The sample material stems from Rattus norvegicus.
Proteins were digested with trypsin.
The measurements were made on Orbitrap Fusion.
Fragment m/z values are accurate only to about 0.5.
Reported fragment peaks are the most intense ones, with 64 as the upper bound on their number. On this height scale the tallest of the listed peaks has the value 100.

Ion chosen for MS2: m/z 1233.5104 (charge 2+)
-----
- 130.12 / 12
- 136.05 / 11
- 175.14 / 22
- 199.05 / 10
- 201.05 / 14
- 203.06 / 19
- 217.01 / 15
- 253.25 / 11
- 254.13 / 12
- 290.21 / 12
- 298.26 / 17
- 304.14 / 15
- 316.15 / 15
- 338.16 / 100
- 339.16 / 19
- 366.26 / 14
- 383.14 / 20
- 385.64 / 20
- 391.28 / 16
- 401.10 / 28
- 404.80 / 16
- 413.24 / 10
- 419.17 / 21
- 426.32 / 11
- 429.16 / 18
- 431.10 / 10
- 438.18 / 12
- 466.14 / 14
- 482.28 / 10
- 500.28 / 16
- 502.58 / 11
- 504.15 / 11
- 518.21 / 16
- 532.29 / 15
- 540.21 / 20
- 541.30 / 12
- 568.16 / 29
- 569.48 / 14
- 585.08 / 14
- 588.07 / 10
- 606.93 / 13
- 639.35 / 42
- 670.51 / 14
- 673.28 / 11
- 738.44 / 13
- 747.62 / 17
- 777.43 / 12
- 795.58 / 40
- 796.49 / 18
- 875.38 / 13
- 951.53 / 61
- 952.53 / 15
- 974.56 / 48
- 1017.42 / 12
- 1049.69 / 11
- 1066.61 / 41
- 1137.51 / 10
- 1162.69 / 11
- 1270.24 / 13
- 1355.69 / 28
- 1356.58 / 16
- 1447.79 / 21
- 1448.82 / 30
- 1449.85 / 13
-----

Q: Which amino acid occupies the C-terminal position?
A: The residue is arginine (R).

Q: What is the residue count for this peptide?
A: It has 22 residues.

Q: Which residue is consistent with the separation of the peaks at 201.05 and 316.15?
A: Taking the difference yields 115.10, in agreement with aspartate (D), residue mass 115.03.

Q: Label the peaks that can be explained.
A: 136.05: Imm-Y, 175.14: y1, 201.05: b2, 298.26: b3-H2O, 316.15: b3, 338.16: y2, 504.15: a5, 532.29: b5, 540.21: y4, 639.35: y5, 738.44: y6, 777.43: y7-H2O, 795.58: y7, 796.49: y7 M+1, 951.53: y9, 952.53: y9 M+1, 1066.61: y10, 1355.69: y12, 1356.58: y12 M+1

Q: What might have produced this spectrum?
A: ISDSEVSDYDC[Carbamidomethyl]EDGVGVVSDYR
Confidence: 0.99

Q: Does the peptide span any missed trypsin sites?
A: None were missed.